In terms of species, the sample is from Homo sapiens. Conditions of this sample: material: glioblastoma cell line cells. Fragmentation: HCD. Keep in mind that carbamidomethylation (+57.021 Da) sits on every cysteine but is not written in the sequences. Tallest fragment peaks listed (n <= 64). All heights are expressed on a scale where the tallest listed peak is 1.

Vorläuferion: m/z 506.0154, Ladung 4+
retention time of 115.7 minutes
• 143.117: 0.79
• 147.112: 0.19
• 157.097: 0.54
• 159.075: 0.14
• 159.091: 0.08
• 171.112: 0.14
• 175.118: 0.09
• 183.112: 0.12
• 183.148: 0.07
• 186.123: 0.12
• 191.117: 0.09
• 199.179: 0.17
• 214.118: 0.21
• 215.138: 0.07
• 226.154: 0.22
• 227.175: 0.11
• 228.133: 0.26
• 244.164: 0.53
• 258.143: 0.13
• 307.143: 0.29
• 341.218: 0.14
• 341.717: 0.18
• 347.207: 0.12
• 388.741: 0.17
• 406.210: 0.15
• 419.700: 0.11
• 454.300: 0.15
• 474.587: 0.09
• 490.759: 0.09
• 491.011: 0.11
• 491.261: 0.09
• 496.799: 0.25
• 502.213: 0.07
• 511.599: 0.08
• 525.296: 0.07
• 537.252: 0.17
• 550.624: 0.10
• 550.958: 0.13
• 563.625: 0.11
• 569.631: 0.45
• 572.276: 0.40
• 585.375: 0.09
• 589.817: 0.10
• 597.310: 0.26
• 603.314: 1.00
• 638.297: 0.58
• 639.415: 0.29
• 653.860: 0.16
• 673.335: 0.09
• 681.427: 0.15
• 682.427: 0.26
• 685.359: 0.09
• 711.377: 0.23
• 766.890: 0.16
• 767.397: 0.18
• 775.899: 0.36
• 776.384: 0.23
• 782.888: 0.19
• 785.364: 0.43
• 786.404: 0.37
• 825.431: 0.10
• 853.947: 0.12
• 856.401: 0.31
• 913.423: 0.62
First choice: [Carbamyl]-GITGVEDKESWHGKPLPK
Estimated confidence: 0.98
PTMs: carbamylation on the N-terminus; Error: -2.6 ppm; Bond coverage: 13 of 17; Source protein: Transketolase (TKT, P29401); Position in protein: 247-264; Measured neutral mass: 2020.032 Da
Peaks accounted for: y1 at 147.112; y2 at 244.164; y4 at 454.300; y6 at 639.415; y7++ at 388.741; y9++ at 525.296; y10++ at 589.817; y11++ at 653.860; y12++ at 711.377; y12+++ at 474.587; y13++ at 775.899; y14++ at 825.431; y14+++ at 550.624; y15++ at 853.947; y15+++ at 569.631; y16+++ at 603.314; b2 at 214.118; y2-H2O at 226.154; y13-H2O++ at 766.890; a2 at 186.123; int. TGV at 258.143; int. EDKE at 502.213; W immonium at 159.091; y14+++ isotope at 550.958; y13-H2O++ isotope at 767.397